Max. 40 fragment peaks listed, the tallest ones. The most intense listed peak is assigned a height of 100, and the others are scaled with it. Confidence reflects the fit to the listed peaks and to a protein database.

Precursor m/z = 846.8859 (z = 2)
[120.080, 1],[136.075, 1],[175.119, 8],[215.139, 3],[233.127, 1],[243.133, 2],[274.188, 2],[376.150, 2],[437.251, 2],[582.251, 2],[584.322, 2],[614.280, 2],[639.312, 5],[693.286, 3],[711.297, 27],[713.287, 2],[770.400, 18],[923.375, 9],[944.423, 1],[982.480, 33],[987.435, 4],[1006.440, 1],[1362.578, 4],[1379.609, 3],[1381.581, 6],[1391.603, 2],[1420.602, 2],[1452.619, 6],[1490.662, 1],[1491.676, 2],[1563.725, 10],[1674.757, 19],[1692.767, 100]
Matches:
1) ELAPYDPDWFYVR plus a sodium ion in place of a proton (+21.982 Da), site not determined: 90%
Precursor neutral mass: 1691.757 Da
Peak annotations: {"y1": 175.119, "y2": 274.188, "y3": 437.251, "y4": 584.322, "y5": 770.400, "y7": 982.480, "y10": 1379.609, "y12": 1563.725, "b2": 243.133, "b6": 711.297, "b8": 923.375, "y10-NH3": 1362.578, "b6-H2O": 693.286, "a2": 215.139, "precursor": 1692.767, "F immonium": 120.080, "Y immonium": 136.075}

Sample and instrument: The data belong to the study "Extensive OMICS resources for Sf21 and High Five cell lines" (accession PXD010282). Species listed for the study: Spodoptera frugiperda and Trichoplusia ni. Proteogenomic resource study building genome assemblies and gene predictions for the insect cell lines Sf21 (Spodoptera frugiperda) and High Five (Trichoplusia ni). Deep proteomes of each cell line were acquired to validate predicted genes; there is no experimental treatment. Digestion enzyme: trypsin. These are deconvoluted peaks, so an ion of higher charge, the precursor included, can appear at its 1+ m/z.